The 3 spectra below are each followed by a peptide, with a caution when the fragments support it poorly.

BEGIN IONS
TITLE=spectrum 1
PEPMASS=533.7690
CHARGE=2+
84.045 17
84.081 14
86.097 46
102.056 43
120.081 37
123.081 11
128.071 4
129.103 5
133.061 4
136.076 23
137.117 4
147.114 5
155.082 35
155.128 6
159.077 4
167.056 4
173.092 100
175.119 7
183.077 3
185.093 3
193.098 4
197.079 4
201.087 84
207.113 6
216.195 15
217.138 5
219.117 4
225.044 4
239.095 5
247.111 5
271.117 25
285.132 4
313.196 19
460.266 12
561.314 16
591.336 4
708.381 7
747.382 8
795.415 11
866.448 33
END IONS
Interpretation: AEASFTFGTK(+8.01) [0.99]
Modified residues: a heavy SILAC label on K10
Elemental formula: C42[13C]6H71N9[15N]2O16
Calculated mass: 1065.5222 Da
Residues whose order the peaks leave open: A1-E2, G8-T9
Explained peaks: 173.092 -> a2, 201.087 -> b2, 102.056 -> imm(E), 120.081 -> imm(F), 866.448 -> y8, 313.196 -> y3, 84.045 -> imm(E-H2O), 561.314 -> y5, 460.266 -> y4, 795.415 -> y7, 708.381 -> y6, 155.128 -> y1, 159.077 -> AS internal, 137.117 -> y1-H2O, 183.077 -> b2-H2O

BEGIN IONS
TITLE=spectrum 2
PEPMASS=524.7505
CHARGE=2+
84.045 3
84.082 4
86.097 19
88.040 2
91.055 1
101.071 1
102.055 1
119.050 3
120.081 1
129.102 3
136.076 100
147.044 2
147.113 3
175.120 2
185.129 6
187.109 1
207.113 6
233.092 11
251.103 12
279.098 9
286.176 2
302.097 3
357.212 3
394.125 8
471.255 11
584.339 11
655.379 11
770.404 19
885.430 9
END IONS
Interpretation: YDDALNATR(+10.01) [0.99]
Modified residues: a heavy SILAC label on R9
Elemental formula: C37[13C]6H67N9[15N]4O17
Calculated mass: 1047.4861 Da
Residues whose order the peaks leave open: none
Explained peaks: 136.076 -> imm(Y), 770.404 -> y7, 86.097 -> imm(L/I), 251.103 -> a2, 584.339 -> y5, 471.255 -> y4, 655.379 -> y6, 885.430 -> y8, 279.098 -> b2, 394.125 -> b3, 185.129 -> y1, 302.097 -> DDA internal, 357.212 -> y3, 286.176 -> y2, 88.040 -> imm(D)

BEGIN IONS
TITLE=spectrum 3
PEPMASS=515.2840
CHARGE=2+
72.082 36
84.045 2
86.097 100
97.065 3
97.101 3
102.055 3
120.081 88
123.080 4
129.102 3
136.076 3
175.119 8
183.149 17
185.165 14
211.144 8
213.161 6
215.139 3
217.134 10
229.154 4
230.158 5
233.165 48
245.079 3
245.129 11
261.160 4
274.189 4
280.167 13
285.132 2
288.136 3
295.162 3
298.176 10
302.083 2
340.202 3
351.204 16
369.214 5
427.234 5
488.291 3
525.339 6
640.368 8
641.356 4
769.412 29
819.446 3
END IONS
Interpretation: no reliable match

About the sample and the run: Enzyme used for proteolysis: trypsin. The peptides were measured on Q Exactive Plus. Fragment m/z values are singly charged equivalents where a charge could be assigned, and as recorded otherwise.